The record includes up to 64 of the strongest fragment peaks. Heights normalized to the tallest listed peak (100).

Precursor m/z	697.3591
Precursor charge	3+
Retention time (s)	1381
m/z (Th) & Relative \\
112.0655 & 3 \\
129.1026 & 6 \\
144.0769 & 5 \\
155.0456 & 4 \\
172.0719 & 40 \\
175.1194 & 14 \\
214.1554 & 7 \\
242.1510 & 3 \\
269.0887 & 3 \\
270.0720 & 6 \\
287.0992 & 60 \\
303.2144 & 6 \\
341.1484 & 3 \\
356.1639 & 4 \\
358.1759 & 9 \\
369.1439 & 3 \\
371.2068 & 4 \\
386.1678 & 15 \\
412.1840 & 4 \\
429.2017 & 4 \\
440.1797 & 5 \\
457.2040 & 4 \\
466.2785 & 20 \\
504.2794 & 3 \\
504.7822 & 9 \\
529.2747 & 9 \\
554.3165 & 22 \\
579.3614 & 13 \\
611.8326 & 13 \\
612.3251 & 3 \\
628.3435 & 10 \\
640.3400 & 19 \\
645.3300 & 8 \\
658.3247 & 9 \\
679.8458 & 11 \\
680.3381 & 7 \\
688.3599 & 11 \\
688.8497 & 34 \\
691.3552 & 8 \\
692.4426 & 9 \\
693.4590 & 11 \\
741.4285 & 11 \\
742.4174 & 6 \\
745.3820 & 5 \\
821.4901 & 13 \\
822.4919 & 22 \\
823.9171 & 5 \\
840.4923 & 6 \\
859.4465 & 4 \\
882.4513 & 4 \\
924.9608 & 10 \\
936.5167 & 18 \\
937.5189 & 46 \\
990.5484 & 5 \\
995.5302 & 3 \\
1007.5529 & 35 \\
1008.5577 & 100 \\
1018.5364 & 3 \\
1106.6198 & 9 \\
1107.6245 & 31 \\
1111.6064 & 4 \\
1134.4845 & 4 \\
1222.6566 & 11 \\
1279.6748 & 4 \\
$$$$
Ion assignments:
- y3+, 371.2068
- y5+, 529.2747
- y6+, 628.3435
- y7+, 741.4285
- y8+, 840.4923
- y11+, 1111.6064
- y15++, 823.9171
- y16++, 859.4465
- y17++, 924.9608
- b2+, 242.1510
- y1-H2O+, 129.1026
- y8-H2O+, 822.4919
- y12-NH3+, 1222.6566
- y12-NH3++, 611.8326
- b3-NH3+, 356.1639
- b10-NH3+, 1134.4845
- a2+, 214.1554
- precursor-H2O+++, 691.3552
Candidate: QLMAYDEKGDVVLVSAHSK
Certainty: near certain
Modified residues: none
Formula: C91H148N24O30S
Theoretical neutral mass: 2089.0514 Da
Precursor mass error: +2.0 ppm
Share of listed intensity explained: 18%
Bonds covered: 9 of 18
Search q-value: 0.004
Source protein: Large ribosomal subunit protein uL18 (rpl18, Q6LXD4)
Species: Methanococcus maripaludis
Observed mass: 2089.055 Da
Order not shown by the fragments: Q1-L2, Y5-K8, G9-V11, S15-A16, H17-K19

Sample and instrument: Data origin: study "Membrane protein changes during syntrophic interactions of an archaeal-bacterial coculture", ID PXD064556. Organisms in this study: Nitratidesulfovibrio vulgaris str. Hildenborough and Methanococcus maripaludis S2. Enzyme used for proteolysis: trypsin. Fragmentation by HCD; spectra measured on Orbitrap Exploris 480.